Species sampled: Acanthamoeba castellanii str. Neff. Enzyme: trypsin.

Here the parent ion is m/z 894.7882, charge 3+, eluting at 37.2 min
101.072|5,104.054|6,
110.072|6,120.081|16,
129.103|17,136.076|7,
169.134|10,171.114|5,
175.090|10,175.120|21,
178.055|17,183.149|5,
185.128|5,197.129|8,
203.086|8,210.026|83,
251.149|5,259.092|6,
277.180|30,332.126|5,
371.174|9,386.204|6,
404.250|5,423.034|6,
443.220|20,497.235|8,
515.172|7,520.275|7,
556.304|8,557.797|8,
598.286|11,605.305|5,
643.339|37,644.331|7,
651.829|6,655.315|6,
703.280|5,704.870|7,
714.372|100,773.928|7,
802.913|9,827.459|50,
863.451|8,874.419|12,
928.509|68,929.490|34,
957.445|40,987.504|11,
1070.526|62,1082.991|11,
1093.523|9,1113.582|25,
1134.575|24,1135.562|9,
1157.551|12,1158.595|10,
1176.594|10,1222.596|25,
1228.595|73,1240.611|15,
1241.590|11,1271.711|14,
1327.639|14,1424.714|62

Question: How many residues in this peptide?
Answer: Residues: 24.

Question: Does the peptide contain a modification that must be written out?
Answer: No.

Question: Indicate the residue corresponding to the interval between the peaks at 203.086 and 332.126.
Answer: They sit 129.040 apart, and that matches glutamate (E) (residue mass 129.043).

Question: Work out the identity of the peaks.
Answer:
  175.120 y1 +R
  443.220 y3 +MH
  556.304 y4 +I
  643.339 y5 +S
  714.372 y6 +A
  827.459 y7 +L
  928.509 y8 +T
  1113.582 y10 +GQ
  1228.595 y11 +D
  1424.714 y13 +PV
  863.451 y16++ +LST
  1240.611 y22++
  203.086 b2 +MA
  332.126 b3 +E
  957.445 b8
  1070.526 b9 +L
  1157.551 b10 +S
  520.275 y9-NH3++
  175.090 a2
  169.134 internal PV-CO
  185.128 internal LA
  197.129 internal PV
  251.149 internal HL
  259.092 internal EE
  497.235 internal PVDGQ
  598.286 internal PVDGQT
  101.072 Q immonium
  104.054 M immonium
  110.072 H immonium
  120.081 F immonium

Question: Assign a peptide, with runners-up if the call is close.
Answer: MAEEFVHLLSTPVDGQTLASIMHR (0.99)

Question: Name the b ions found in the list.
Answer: b2, b3, b8, b9 and b10.

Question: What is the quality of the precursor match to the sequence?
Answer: The mass error is +4.6 ppm, as the calculated m/z is 894.7841.